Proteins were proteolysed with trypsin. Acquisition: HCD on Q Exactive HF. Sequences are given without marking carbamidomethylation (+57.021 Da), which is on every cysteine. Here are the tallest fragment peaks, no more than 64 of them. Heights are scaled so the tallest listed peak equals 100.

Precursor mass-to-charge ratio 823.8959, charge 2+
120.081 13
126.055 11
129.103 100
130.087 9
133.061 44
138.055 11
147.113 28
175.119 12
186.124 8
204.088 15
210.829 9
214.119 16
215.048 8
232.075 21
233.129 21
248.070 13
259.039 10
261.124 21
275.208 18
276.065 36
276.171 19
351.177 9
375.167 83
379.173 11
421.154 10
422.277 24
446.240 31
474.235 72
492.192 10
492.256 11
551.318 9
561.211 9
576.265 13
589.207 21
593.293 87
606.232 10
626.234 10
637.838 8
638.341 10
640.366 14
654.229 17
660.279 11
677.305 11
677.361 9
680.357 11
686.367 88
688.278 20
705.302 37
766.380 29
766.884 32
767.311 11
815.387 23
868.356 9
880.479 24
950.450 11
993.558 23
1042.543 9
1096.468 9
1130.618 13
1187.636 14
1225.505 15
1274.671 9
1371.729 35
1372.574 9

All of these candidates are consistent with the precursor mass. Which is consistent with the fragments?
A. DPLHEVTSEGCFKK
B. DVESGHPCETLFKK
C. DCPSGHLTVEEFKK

Best fit: C

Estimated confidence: 0.99
Peak labels: 129.103 y1-H2O; 686.367 y12++; 276.065 b2; 1371.729 y12; 766.884 y13++ isotope; 766.380 y13++; 147.113 y1; 880.479 y7; 422.277 y3; 815.387 precursor-NH3++; 993.558 y8; 275.208 y2; 654.229 b6; 1225.505 b11; 1187.636 y10; 248.070 a2; 120.081 immonium F; 1130.618 y9; 492.256 int. PSGHL; 379.173 int. PSGH; 680.357 y5; 767.311 b7; 638.341 y11++ isotope; 626.234 a6; 868.356 b8; 130.087 y1-NH3; 1372.574 b12; 551.318 y4; 1274.671 y11; 677.361 y12-H2O++; 1096.468 b10; 637.838 y11++